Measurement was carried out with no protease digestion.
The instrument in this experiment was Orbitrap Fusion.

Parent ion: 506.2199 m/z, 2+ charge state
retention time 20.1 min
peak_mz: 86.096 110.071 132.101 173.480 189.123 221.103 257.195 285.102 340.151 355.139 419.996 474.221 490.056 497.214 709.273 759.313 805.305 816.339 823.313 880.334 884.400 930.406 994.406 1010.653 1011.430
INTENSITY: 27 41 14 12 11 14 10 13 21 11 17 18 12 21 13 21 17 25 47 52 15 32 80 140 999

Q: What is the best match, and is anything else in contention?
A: HM(ox)HGTENGL
ID confidence: confident, 99%

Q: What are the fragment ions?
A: 132.101 = y1 | 189.123 = y2 | 285.102 = b2 | 709.273 = b6 | 355.139 = b6^2+ | 823.313 = b7 | 880.334 = b8 | 221.103 = b2-CH4SO | 759.313 = b7-CH4SO | 805.305 = b7-H2O | 816.339 = b8-CH4SO | 474.221 = prec-CH4SO^2+ | 497.214 = prec-H2O^2+ | 1011.430 = prec | 86.096 = imm(L/I) | 110.071 = imm(H)

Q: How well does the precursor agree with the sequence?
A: The error is +1.3 ppm, given a calculated m/z of 506.2193.

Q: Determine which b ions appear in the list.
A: b2, b6, b7 and b8.